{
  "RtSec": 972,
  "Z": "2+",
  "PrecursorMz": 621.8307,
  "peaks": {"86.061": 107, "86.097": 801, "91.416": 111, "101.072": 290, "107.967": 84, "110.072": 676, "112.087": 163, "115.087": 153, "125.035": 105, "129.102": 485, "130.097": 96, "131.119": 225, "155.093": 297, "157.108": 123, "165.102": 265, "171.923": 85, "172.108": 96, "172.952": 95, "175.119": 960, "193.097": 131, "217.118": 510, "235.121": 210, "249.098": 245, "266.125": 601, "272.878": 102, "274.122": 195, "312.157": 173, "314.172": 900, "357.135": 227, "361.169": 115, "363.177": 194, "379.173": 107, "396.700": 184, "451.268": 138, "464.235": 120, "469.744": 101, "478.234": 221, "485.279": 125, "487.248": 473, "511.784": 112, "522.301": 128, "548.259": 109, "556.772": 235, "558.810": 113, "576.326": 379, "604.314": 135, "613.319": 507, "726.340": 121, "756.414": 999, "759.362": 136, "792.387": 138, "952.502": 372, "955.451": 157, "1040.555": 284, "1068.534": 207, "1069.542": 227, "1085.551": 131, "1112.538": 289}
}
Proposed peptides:
1. IC[Carbamidomethyl]GRPHAYLR, 0.99
PTMs: carbamidomethylation on C2; Residues the ladder does not order: I1-C2, G3-R4, P5-H6
Fragment matches:
- 175.119: y1
- 451.268: y3
- 522.301: y4
- 756.414: y6
- 485.279: y8 2+
- 274.122: b2
- 487.248: b4
- 792.387: b7
- 396.700: b7 2+
- 955.451: b8
- 478.234: b8 2+
- 1068.534: b9
- 157.108: y1-H2O
- 952.502: y8-NH3
- 1112.538: y9-NH3
- 556.772: y9-NH3 2+
- 613.319: precursor-NH3 2+
- 235.121: int(PH)
- 86.097: imm L/I
- 110.072: imm H
- 112.087: imm R-NH3
- 1069.542: b9 13C

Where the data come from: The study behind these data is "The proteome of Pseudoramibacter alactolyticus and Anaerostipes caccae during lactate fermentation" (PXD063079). Species listed for the study: Anaerostipes caccae and Pseudoramibacter alactolyticus. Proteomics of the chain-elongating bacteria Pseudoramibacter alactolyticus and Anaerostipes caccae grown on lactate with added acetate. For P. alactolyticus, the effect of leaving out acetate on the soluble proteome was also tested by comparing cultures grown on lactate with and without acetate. Conditions of this sample: material: cells; time: mid-exponential phase. Cleaved with trypsin. Tandem mass spectra were obtained on Q Exactive by means of HCD fragmentation.